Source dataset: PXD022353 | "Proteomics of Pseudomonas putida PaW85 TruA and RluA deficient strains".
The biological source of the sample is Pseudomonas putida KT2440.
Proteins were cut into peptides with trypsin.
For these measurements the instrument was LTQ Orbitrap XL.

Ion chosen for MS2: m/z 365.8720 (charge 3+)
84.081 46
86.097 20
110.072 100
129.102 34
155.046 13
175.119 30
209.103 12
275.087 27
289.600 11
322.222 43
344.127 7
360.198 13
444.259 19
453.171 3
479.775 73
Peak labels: 110.072 [imm(H)], 479.775 [y8(2+)], 84.081 [imm(K-17)], 322.222 [y5(2+)], 175.119 [y1], 86.097 [imm(L/I)], 444.259 [y7(2+)], 360.198 [prec-17(3+)], 209.103 [b2], 453.171 [b4]
Candidate sequences: {"HAEDALKRR": "99%"}
Precursor error: -0.3 ppm
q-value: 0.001
From protein: DNA helicase-related protein (PP_3691, Q88GN0)
Protein positions: 477-485
Neutral mass: 1094.594 Da